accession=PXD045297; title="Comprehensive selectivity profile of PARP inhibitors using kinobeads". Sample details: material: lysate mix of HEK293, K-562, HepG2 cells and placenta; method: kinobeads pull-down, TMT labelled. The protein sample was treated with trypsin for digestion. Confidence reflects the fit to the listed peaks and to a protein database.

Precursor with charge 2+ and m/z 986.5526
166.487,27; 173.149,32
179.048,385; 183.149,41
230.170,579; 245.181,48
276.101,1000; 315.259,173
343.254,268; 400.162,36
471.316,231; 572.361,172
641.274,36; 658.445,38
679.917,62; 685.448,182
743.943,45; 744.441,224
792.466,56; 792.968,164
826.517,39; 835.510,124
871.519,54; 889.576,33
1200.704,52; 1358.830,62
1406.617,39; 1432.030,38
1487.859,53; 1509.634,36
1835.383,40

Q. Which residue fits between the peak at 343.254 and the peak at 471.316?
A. The difference is 128.062, which corresponds to glutamine (Q), residue mass 128.059.

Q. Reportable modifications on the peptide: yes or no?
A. Yes. On the peptide: a TMT 6/10/11-plex tag on the N-terminus, a TMT 6/10/11-plex tag on K6 and carbamidomethylation on C12.

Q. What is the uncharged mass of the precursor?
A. It is 1971.091 Da, since (m/z − 1.00728) × 2 gives that value.

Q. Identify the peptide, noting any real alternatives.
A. [TMT6plex]-LQTIWK[TMT6plex]EEPIPC[Carbamidomethyl] (0.99)

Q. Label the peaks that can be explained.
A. y1 +C[Carbamidomethyl] at 179.048 | y2 +P at 276.101 | b1 +[TMT6plex]-L at 343.254 | b2 +Q at 471.316 | b3 +T at 572.361 | b4 +I at 685.448 | b5 +W at 871.519 | b8^2 +K[TMT6plex]EE at 743.943 | b9^2 +P at 792.466 | a1 at 315.259 | intact tag at 230.170

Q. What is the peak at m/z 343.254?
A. mz=343.254; ion=b1; description=the first residue (L), charge 1+

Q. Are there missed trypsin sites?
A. 1, on the C-terminal side of K6.

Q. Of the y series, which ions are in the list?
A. y1 and y2.

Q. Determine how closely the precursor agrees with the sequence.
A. We calculate m/z 986.5525, so the error is +0.1 ppm.